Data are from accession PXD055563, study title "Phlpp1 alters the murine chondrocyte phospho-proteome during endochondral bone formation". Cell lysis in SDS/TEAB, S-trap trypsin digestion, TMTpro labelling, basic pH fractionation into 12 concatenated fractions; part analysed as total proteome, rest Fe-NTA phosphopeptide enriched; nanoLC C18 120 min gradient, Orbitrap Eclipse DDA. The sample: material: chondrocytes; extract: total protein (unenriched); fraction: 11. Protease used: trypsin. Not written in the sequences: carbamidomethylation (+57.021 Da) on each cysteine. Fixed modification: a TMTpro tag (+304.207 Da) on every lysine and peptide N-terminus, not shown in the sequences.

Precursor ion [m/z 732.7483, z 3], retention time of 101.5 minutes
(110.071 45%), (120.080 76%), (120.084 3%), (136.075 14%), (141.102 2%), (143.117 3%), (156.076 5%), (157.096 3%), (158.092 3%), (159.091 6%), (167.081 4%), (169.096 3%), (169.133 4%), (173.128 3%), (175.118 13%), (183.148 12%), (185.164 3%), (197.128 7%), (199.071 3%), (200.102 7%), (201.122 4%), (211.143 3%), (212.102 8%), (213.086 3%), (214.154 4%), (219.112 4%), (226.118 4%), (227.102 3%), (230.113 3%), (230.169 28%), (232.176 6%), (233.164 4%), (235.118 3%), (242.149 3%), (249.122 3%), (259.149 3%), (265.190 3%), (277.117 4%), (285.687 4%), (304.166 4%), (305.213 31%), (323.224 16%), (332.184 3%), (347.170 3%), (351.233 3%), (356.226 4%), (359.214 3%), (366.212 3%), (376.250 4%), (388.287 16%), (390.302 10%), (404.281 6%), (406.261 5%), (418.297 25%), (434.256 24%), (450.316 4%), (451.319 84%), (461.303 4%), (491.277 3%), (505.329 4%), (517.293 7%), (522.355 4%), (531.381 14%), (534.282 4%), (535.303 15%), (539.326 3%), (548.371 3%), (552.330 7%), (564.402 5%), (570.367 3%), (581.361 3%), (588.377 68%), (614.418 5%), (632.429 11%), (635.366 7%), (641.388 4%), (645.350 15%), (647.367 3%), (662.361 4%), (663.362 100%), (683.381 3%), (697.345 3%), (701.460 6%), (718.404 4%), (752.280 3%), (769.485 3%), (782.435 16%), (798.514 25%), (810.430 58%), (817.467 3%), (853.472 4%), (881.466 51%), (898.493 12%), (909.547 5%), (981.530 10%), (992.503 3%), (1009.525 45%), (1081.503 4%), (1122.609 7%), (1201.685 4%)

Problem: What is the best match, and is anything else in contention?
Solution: ETQFAQIFEPLHK
Estimated confidence: near certain

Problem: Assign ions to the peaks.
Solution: immonium H (110.071) | immonium F (120.080) | internal-PL-CO (183.148) | internal-AQ (200.102) | internal-PL (211.143) | internal-TQ-H2O (212.102) | internal-QI-CO (214.154) | internal-FA (219.112) | internal-EP (227.102) | internal-TQ (230.113) | internal-QI (242.149) | internal-FE-CO (249.122) | internal-FE (277.117) | tag ion (305.213) | internal-QFA (347.170) | y3++ (351.233) | a1 (406.261) | b1 (434.256) | y1 (451.319) | b2-H2O (517.293) | b2 (535.303) | y2-H2O (570.367) | y2 (588.377) | a3 (635.366) | b3-H2O (645.350) | b3 (663.362) | y3 (701.460) | a4 (782.435) | y4 (798.514) | b4 (810.430) | a5 (853.472) | b5 (881.466) | y5-H2O (909.547) | a6 (981.530) | b6-NH3 (992.503) | b6 (1009.525) | b7 (1122.609)

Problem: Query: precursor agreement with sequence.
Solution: theoretical_mz=732.7485; error=-0.2 ppm.

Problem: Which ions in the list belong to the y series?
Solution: y1, y2, y3 and y4.

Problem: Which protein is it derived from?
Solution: Sister chromatid cohesion protein PDS5 homolog B (Pds5b, Q4VA53), residues 741 to 753.

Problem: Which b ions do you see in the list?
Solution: b1, b2, b3, b4, b5, b6 and b7.